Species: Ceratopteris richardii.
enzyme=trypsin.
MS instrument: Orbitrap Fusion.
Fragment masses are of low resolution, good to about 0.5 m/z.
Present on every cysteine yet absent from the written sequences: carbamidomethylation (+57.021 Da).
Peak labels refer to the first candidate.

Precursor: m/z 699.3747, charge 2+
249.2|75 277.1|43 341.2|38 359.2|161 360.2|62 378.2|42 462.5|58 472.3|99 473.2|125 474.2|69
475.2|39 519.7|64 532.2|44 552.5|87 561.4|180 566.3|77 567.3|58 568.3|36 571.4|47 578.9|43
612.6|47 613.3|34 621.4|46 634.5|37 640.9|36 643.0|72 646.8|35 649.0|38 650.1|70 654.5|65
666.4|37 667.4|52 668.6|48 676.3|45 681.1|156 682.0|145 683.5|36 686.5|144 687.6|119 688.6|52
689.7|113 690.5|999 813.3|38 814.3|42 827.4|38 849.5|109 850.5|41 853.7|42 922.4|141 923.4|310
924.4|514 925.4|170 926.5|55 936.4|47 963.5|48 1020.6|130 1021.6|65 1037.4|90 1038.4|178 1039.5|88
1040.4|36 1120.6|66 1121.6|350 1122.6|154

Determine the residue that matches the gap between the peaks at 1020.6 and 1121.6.
The separation is 101.0, consistent with threonine (T) at residue mass 101.0.

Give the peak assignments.
359.2 → y3
472.3 → y4
571.4 → y5
686.5 → y6
849.5 → y7
963.5 → y8
1020.6 → y9
1121.6 → y10
561.4 → y10 2+
277.1 → b2
378.2 → b3
827.4 → b7
926.5 → b8
341.2 → y3-H2O
552.5 → y10-H2O 2+
532.2 → b5-NH3
249.2 → a2
690.5 → precursor-H2O 2+
850.5 → y7 isotope
1122.6 → y10 isotope

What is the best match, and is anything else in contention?
LYTGNYDVIALR
How sure: 99%
Runners-up: nothing close